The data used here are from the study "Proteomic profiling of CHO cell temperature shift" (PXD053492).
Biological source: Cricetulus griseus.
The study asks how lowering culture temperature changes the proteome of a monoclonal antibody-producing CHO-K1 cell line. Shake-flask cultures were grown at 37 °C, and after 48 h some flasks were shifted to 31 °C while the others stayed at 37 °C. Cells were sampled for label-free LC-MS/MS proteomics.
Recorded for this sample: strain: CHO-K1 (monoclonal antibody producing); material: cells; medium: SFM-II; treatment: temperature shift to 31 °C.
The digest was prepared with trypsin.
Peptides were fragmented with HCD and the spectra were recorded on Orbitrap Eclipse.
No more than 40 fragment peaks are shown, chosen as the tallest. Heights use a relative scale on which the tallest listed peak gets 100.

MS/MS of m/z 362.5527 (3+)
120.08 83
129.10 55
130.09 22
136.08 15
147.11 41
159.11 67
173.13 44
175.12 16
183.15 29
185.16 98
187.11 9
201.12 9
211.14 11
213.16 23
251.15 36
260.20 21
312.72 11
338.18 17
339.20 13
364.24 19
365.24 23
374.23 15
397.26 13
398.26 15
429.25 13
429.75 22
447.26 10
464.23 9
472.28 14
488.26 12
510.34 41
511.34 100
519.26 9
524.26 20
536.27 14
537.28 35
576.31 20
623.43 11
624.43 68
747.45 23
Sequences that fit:
1. PLQPGPHVIK - 0.70
What each peak is: 147.11 y1, 260.20 y2, 747.45 y7, 374.23 y7++, 211.14 b2, 339.20 b3, 129.10 y1-H2O, 130.09 y1-NH3, 429.75 y8-NH3++, 183.15 a2